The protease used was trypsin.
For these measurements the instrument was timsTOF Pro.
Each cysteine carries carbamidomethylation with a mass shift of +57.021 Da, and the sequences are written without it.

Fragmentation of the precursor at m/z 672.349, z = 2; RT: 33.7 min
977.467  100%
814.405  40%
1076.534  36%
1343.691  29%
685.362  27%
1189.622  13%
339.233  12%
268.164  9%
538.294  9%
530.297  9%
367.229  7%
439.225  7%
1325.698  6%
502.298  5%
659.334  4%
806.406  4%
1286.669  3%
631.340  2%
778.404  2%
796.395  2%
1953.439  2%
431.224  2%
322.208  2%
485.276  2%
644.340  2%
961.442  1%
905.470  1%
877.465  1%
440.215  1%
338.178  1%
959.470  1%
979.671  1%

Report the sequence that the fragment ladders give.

The neutral mass is 1342.683 Da for the 2+ precursor at m/z 672.349.

The y-ion series, read from the C-terminus, with a start of 19.018 (water plus a proton):
y2 338.178: +319.160 = a gap (could be R + Y, in either order)
y3 439.225: +101.047 = T
y4 538.294: +99.069 = V
y5 685.362: +147.068 = F
y6 814.405: +129.043 = E
y7 977.467: +163.062 = Y
y8 1076.534: +99.067 = V
y9 1189.622: +113.088 = L/I
y10 1286.669: +97.047 = P
Between the last y ion and the whole peptide (MH+): 57.02 = G

b series | from N-terminus | start H+ (1.007):
b? 268.164: +267.157 = residues not identified by this step
b? 367.229: +99.065 = V
b? 530.297: +163.068 = Y
b? 659.334: +129.037 = E
b? 806.406: +147.072 = F
b? 905.470: +99.064 = V
Remaining mass between the last b ion and MH+ - H2O: 420.21 = residues not identified by this step

Putting the steps together: GPLVYEFVT<319.160>. This is not a full sequence. Mass does not tell L from I, so L stands for either.

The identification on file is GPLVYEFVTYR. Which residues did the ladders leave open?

YR weighs 319.164, for the gap of 319.160.
The peptide's calculated mass is 1342.692 Da.

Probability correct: 99%
Peak annotations:
338.178: y2 +YR
439.225: y3 +T
538.294: y4 +V
685.362: y5 +F
814.405: y6 +E
977.467: y7 +Y
1076.534: y8 +V
1189.622: y9 +L
1286.669: y10 +P
268.164: b3 +GPL
367.229: b4 +V
530.297: b5 +Y
659.334: b6 +E
806.406: b7 +F
905.470: b8 +V
796.395: y6-H2O
502.298: a5
631.340: a6
778.404: a7
1343.691: precursor